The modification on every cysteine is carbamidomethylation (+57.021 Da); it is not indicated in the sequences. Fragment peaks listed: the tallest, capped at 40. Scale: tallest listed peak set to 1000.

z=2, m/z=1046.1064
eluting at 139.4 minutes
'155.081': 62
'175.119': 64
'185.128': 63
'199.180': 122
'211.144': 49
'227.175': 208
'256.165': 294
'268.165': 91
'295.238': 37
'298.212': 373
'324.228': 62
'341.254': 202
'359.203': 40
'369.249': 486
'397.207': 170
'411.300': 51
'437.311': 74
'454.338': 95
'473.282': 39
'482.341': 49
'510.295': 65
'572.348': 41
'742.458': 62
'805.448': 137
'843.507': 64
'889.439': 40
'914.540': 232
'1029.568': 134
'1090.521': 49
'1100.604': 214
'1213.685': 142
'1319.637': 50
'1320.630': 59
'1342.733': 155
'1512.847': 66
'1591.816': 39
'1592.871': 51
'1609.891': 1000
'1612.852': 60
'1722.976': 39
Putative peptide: LLAALPGLEIADATGLVQGLR
ID confidence: highly likely, 90%
Mods: none; Elemental formula: C94H163N25O28; Calculated mass: 2090.2099 Da; Mass error: -5.6 ppm; Explained intensity: 87%; Bonds covered: 15 of 20; Protein: Metallopeptidase, family M24 (SPO2440, Q5LQP8); Position in protein: 134-154; Order not shown by the fragments: G7-L8, G15-L16, Q18-L20
Peak assignments:
ion	m/z
y1+ +R	175.119
y4+ +QGL	473.282
y5+ +V	572.348
y7+ +GL	742.458
y8+ +T	843.507
y9+ +A	914.540
y10+ +D	1029.568
y11+ +A	1100.604
y12+ +I	1213.685
y13+ +E	1342.733
y15+ +GL	1512.847
y16+ +P	1609.891
y16++	805.448
y17+ +L	1722.976
b2+ +LL	227.175
b3+ +A	298.212
b4+ +A	369.249
y16-NH3+	1592.871
a2+	199.180
a4+	341.254
int. PG	155.081
int. LA	185.128
int. LP	211.144
int. LAA	256.165
int. LPG	268.165
int. PGLE	397.207
int. PGLEI	510.295

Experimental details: Species listed for the study: Alteromonas macleodii and Ruegeria pomeroyi DSS-3. Conditions of this sample: strain: DSS-3; material: cells; medium: glucose + acetate. Digested with trypsin. Instrument | Orbitrap Fusion.